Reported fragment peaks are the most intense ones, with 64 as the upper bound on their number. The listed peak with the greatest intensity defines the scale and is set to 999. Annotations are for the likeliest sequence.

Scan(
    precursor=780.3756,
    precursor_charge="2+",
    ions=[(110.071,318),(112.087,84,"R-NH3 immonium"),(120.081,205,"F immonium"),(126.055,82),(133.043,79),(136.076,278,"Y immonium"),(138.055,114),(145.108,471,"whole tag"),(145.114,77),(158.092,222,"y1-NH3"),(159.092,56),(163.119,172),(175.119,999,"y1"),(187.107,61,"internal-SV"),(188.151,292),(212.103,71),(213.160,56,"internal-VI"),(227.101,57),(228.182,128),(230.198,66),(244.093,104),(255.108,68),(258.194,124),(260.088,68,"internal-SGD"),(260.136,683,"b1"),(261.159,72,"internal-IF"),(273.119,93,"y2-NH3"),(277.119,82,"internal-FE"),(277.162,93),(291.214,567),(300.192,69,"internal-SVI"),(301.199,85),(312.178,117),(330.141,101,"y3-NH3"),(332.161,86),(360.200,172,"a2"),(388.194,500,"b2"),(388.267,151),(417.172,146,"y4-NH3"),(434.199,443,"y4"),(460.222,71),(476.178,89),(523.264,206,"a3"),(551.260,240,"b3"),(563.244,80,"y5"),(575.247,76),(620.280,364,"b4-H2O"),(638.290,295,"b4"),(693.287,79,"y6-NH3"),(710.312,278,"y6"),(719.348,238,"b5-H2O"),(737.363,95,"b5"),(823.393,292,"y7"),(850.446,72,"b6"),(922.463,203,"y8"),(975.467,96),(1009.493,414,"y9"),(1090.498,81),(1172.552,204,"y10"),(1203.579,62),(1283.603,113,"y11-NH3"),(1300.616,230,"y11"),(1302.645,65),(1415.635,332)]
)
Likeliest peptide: (+144.10)-DQYSVIFESGDR
Match probability: 99%
Also possible: none found
Mods: an iTRAQ 4-plex tag on the N-terminus | Intensity explained: 68% | Backbone bonds with an ion: 9 of 11 | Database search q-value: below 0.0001 | From protein: Eukaryotic translation initiation factor 3 subunit B (Eif3b, Q8JZQ9) | Location: 293-304 | Taxon: Mus musculus | Observed mass: 1558.737 Da | Stretches of unproven order: S9-D11

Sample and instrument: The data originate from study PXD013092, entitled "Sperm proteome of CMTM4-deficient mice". Species: Mus musculus. Recorded for this sample: material: sperm; itraq mix: Cmtm4 knockout and wild type. Digestion was done with trypsin. Spectrometer: Q Exactive.